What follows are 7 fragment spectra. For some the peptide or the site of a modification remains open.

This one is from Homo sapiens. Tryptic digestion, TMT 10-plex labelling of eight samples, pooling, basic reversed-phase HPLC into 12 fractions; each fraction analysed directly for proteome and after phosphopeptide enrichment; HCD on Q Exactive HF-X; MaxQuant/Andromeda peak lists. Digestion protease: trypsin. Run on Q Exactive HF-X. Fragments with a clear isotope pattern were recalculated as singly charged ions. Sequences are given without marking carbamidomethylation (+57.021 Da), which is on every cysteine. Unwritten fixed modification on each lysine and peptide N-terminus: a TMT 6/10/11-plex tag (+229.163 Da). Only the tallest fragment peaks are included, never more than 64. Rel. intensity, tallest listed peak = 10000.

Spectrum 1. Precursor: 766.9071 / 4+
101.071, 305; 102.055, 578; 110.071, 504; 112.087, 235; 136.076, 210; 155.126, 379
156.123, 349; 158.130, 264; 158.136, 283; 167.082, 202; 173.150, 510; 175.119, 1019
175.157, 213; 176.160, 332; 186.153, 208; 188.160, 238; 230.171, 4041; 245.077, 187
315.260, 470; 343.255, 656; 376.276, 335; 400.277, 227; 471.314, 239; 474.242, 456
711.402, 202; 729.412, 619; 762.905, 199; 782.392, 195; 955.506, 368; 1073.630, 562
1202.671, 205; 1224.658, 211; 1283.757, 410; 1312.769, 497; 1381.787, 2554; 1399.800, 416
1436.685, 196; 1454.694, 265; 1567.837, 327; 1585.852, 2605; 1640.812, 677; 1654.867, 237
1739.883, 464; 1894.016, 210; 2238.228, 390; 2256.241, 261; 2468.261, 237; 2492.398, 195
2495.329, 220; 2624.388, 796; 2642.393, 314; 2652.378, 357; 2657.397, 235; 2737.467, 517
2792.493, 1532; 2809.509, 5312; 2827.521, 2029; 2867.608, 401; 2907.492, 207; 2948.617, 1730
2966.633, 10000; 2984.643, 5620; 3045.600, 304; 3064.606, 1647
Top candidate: LGAGGGSPEKS[+79.9663]PSAQELKEQGNR
Chance of being right: 0.95
Close rivals: LGAGGGSPEKSPS[+79.9663]AQELKEQGNR, 0.05
The site of the modification is ambiguous.
Modifications: phosphorylation on S11
Measured neutral mass: 3063.599 Da
Explained peaks for the leading candidate: imm(Q) = 101.071 | imm(E) = 102.055 | imm(R-NH3) = 112.087 | y1 = 175.119 | cleaved tag = 230.171 | a1 = 315.260 | b1 = 343.255 | b2 = 400.277 | b3 = 471.314 | y4 = 474.242 | b7-H2O = 711.402 | b7 = 729.412 | b9 = 955.506 | y7 = 1073.630 | y8 = 1202.671 | b10 = 1312.769 | b11-H3PO4 = 1381.787 | y12-H2O = 1567.837 | y12 = 1585.852 | y13-H3PO4 = 1654.867 | b16-H3PO4 = 1894.016 | y16-H3PO4 = 2238.228 | y22-H3PO4 = 2624.388 | p = 3064.606

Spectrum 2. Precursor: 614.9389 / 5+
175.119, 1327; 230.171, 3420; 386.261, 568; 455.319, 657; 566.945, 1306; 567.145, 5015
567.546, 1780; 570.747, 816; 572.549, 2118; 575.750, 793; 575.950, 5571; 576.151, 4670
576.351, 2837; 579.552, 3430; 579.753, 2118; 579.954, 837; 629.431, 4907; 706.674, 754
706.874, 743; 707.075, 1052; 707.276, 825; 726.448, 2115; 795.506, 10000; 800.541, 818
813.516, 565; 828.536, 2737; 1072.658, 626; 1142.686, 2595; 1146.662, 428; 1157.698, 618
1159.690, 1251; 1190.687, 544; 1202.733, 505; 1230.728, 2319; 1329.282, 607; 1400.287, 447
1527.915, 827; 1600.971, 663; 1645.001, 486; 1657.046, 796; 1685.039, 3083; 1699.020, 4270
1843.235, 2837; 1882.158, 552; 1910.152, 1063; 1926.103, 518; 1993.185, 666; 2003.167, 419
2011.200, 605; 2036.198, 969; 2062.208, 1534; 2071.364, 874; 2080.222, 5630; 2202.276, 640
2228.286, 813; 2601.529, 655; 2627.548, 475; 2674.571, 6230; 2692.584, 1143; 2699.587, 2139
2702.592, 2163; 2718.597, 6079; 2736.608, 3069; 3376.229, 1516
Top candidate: SGPKPFSAPKPQTS[+79.9663]PS[+79.9663]PKR
Chance of being right: 0.90
Close rivals: SGPKPFSAPKPQT[+79.9663]SPS[+79.9663]PKR, 0.05
The site of the modification is ambiguous.
Modifications: phosphorylation on S14 and phosphorylation on S16
Measured neutral mass: 3069.658 Da
Explained peaks for the leading candidate: y1 = 175.119 | cleaved tag = 230.171 | y3 = 629.431 | y5-H3PO4 = 795.506 | a4 = 800.541 | b4 = 828.536 | b6 = 1072.658 | b7 = 1159.690 | a8 = 1202.733 | b8 = 1230.728 | a10 = 1657.046 | b10 = 1685.039 | a12 = 1882.158 | b12 = 1910.152 | b13-H2O = 1993.185 | b13 = 2011.200 | b14-H3PO4 = 2080.222

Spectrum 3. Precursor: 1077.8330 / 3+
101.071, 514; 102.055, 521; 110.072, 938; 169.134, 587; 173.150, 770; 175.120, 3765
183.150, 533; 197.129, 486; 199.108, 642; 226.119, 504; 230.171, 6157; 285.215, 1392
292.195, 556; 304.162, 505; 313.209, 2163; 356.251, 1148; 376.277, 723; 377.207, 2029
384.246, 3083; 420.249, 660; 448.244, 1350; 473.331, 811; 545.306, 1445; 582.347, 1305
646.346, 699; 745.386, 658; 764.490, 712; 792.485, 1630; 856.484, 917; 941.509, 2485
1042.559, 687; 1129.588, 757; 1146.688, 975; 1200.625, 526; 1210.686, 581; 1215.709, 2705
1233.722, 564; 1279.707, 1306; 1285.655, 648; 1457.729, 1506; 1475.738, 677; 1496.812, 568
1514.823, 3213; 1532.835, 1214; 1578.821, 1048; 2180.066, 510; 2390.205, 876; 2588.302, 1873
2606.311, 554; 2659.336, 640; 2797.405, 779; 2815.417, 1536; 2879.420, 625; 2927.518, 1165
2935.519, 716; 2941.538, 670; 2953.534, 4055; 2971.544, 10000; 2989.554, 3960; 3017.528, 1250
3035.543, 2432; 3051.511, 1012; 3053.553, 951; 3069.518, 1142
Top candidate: M[+15.9949]APTPIPTRS[+79.9663]PSDSS[+79.9663]TASTPVAEQIER
Chance of being right: 0.30
Close rivals: M[+15.9949]APTPIPTRS[+79.9663]PSDSST[+79.9663]ASTPVAEQIER, 0.30; M[+15.9949]APTPIPTRS[+79.9663]PSDS[+79.9663]STASTPVAEQIER, 0.25; M[+15.9949]APTPIPTRS[+79.9663]PS[+79.9663]DSSTASTPVAEQIER, 0.05
The site of the modification is ambiguous.
Measured neutral mass: 3230.477 Da
Explained peaks for the leading candidate: imm(Q) = 101.071 | imm(E) = 102.055 | y1 = 175.120 | cleaved tag = 230.171 | y2 = 304.162 | b1 = 377.207 | b2-CH4SO = 384.246 | a2 = 420.249 | b2 = 448.244 | b4-CH4SO = 582.347 | b4 = 646.346 | y6 = 745.386 | b6-CH4SO = 792.485 | b6 = 856.484 | y8 = 941.509 | y9 = 1042.559 | y10 = 1129.588 | b9-CH4SO = 1146.688 | y11 = 1200.625 | b9 = 1210.686 | b10-H3PO4 = 1279.707 | b13-H3PO4 = 1578.821

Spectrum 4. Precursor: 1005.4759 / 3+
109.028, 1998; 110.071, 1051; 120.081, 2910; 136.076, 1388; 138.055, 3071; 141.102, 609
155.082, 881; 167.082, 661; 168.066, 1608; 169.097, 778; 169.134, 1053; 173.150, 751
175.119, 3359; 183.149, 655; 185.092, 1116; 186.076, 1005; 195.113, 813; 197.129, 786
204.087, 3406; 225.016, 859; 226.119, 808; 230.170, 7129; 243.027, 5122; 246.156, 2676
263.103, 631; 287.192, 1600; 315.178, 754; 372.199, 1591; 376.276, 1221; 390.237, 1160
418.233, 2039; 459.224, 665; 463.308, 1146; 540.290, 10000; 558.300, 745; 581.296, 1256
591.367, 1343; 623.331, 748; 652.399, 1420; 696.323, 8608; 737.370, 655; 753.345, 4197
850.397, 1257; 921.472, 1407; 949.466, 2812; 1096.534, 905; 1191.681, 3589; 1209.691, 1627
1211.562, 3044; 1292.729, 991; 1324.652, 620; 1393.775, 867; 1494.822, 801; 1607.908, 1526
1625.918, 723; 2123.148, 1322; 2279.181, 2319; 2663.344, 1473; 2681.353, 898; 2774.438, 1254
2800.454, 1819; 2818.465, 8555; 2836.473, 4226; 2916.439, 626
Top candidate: GMYDGPVFDLTTT[+79.9663]PKGGTPAGS[+79.9663]AR
Chance of being right: 0.65
Close rivals: GMYDGPVFDLTT[+79.9663]TPKGGTPAGS[+79.9663]AR, 0.15; GMYDGPVFDLT[+79.9663]TTPKGGTPAGS[+79.9663]AR, 0.10
The site of the modification is ambiguous.
Measured neutral mass: 3013.406 Da
Explained peaks for the leading candidate: imm(F) = 120.081 | imm(Y) = 136.076 | int(PA-CO) = 141.102 | int(GP) = 155.082 | int(PA) = 169.097 | int(PV-CO) = 169.134 | y1 = 175.119 | int(PV) = 197.129 | int(PAG) = 226.119 | cleaved tag = 230.170 | y2 = 246.156 | int(FD) = 263.103 | b1 = 287.192 | y3-H3PO4 = 315.178 | y4-H3PO4 = 372.199 | a2 = 390.237 | b2 = 418.233 | int(PVFD) = 459.224 | y6-H3PO4 = 540.290 | b3 = 581.296 | b4 = 696.323 | b5 = 753.345 | b6 = 850.397 | a7 = 921.472 | b7 = 949.466 | b8 = 1096.534 | y11-H3PO4 = 1209.691 | b9 = 1211.562 | b10 = 1324.652 | b18-H3PO4 = 2279.181

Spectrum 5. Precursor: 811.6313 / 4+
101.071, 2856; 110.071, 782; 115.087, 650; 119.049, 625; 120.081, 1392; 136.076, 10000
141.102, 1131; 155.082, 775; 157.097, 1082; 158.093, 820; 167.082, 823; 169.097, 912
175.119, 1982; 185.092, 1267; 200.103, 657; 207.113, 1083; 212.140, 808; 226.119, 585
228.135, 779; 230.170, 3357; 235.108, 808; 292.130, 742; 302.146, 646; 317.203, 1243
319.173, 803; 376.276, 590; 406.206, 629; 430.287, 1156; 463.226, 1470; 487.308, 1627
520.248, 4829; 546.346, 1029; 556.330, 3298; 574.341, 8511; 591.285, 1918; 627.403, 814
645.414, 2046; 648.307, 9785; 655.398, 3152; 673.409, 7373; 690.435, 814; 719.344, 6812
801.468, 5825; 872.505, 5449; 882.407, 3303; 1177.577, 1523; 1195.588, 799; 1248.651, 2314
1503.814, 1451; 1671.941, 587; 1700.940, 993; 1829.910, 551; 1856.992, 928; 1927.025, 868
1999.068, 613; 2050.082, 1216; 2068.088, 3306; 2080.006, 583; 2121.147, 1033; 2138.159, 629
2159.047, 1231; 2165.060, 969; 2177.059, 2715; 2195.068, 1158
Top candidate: SLGSVQAPSYGARPVSS[+79.9663]AAS[+79.9663]VYAGAGGSGSR
Chance of being right: 0.40
Close rivals: SLGSVQAPSYGARPVS[+79.9663]SAAS[+79.9663]VYAGAGGSGSR, 0.40; SLGSVQAPSYGARPVS[+79.9663]S[+79.9663]AASVYAGAGGSGSR, 0.10
The site of the modification is ambiguous.
Measured neutral mass: 3242.496 Da
Explained peaks for the leading candidate: imm(Q) = 101.071 | imm(Y) = 136.076 | int(AP-CO) = 141.102 | int(PS-CO) = 157.097 | y1-NH3 = 158.093 | int(PS-H2O) = 167.082 | int(AP) = 169.097 | y1 = 175.119 | int(PS) = 185.092 | int(QA) = 200.103 | int(YA-CO) = 207.113 | int(VQ) = 228.135 | cleaved tag = 230.170 | int(YA) = 235.108 | int(YGA) = 292.130 | y3-NH3 = 302.146 | b1 = 317.203 | y3 = 319.173 | y4 = 406.206 | b2 = 430.287 | y5 = 463.226 | b3 = 487.308 | y6 = 520.248 | a4 = 546.346 | b4-H2O = 556.330 | b4 = 574.341 | y7 = 591.285 | a5 = 645.414 | y8 = 648.307 | b5-H2O = 655.398 | b5 = 673.409 | y9 = 719.344 | b6 = 801.468 | b7 = 872.505 | y10 = 882.407 | b13 = 1503.814 | b18-H3PO4 = 1927.025 | b20-H3PO4 = 2165.060

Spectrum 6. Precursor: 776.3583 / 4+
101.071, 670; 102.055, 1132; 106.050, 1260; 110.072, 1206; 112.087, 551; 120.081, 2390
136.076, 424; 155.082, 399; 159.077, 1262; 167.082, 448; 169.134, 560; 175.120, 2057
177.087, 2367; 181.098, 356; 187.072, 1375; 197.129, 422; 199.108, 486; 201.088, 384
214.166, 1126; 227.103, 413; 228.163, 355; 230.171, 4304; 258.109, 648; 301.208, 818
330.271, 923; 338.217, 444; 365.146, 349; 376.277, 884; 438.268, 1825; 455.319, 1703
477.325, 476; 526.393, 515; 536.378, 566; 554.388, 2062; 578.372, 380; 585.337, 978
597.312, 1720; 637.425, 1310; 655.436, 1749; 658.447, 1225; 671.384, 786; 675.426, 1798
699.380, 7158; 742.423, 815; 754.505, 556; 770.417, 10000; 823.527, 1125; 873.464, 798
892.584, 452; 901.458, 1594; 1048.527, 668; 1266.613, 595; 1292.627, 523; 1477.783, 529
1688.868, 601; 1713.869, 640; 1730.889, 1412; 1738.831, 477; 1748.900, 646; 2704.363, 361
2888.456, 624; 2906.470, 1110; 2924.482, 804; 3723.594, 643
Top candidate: AHFNAMFQPSS[+79.9663]PTRRPGFS[+79.9663]PTSHR
Chance of being right: 0.60
Close rivals: AHFNAMFQPS[+79.9663]SPTRRPGFS[+79.9663]PTSHR, 0.15; AHFNAMFQPSS[+79.9663]PT[+79.9663]RRPGFSPTSHR, 0.10
The site of the modification is ambiguous.
Measured neutral mass: 3101.404 Da
Explained peaks for the leading candidate: imm(Q) = 101.071 | imm(H) = 110.072 | imm(R-NH3) = 112.087 | imm(F) = 120.081 | int(PG) = 155.082 | y1 = 175.120 | int(PT-H2O) = 181.098 | int(PT) = 199.108 | cleaved tag = 230.171 | b1 = 301.208 | b2 = 438.268 | b3 = 585.337 | y5 = 597.312 | a4 = 671.384 | b4 = 699.380 | a5 = 742.423 | b5 = 770.417 | a6 = 873.464 | b6 = 901.458 | b7 = 1048.527 | y13-H3PO4 = 1477.783

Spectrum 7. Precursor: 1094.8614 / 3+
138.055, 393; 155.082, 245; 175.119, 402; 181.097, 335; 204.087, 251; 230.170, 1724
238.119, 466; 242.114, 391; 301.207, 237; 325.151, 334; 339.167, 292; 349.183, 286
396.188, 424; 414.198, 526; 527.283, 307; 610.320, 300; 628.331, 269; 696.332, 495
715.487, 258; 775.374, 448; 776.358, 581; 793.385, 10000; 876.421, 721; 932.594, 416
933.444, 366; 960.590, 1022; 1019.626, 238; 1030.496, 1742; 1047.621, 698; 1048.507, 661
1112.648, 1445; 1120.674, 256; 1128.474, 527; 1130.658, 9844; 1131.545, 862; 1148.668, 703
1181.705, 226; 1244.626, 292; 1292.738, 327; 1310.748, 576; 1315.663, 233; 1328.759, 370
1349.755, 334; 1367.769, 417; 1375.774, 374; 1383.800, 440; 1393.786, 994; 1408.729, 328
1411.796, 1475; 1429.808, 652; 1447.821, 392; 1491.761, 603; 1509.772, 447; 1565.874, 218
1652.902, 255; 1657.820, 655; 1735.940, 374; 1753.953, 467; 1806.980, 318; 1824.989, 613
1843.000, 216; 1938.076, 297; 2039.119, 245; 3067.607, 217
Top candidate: AGKSGTSTPTT[+79.9663]PGSTAITPGT[+79.9663]PPSYSSR
Chance of being right: 0.50
Close rivals: AGKSGTSTPT[+79.9663]TPGSTAITPGT[+79.9663]PPSYSSR, 0.25; AGKSGTST[+79.9663]PTTPGSTAITPGT[+79.9663]PPSYSSR, 0.10
The site of the modification is ambiguous.
Measured neutral mass: 3281.562 Da
Explained peaks for the leading candidate: int(PG) = 155.082 | y1 = 175.119 | cleaved tag = 230.170 | int(PGS) = 242.114 | b1 = 301.207 | y3 = 349.183 | int(PGSTA) = 414.198 | int(PGSTAI) = 527.283 | y6 = 696.332 | b3 = 715.487 | y7-H2O = 775.374 | y7-NH3 = 776.358 | y7 = 793.385 | y8-H3PO4 = 876.421 | a6 = 932.594 | y9-H3PO4 = 933.444 | b6 = 960.590 | a7 = 1019.626 | y10-H3PO4 = 1030.496 | b7 = 1047.621 | a8 = 1120.674 | y10 = 1128.474 | b8-H2O = 1130.658 | y11-H3PO4 = 1131.545 | b8 = 1148.668 | y12-H3PO4 = 1244.626 | y13-H3PO4 = 1315.663 | b10-H2O = 1328.759 | b11-H3PO4 = 1429.808 | b11-H2O = 1509.772 | y17-H3PO4 = 1657.820 | b16-H3PO4 = 1843.000